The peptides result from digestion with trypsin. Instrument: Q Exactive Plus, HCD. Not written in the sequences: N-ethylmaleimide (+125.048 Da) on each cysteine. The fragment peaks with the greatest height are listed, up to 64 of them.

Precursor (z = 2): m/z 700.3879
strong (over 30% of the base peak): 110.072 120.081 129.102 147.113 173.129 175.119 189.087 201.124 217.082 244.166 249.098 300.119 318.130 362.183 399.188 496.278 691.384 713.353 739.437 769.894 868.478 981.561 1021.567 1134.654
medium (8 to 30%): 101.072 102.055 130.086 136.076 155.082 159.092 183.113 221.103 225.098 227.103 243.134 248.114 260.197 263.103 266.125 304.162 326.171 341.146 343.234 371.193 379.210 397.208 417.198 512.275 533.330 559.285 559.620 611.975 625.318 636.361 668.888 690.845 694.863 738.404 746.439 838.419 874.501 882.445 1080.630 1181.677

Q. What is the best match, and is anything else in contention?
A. QHLFQNVSSVLK
How sure: 99%

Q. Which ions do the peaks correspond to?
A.
147.113  y1
260.197  y2
533.330  y5
746.439  y7
874.501  y8
1021.567  y9
1134.654  y10
636.361  y11^2
266.125  b2
379.210  b3
129.102  y1-H2O
130.086  y1-NH3
248.114  b2-H2O
249.098  b2-NH3
362.183  b3-NH3
101.072  a1
691.384  p-H2O^2
110.072  immonium H
120.081  immonium F

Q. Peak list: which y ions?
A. y1, y2, y5, y7, y8, y9, y10 and y11.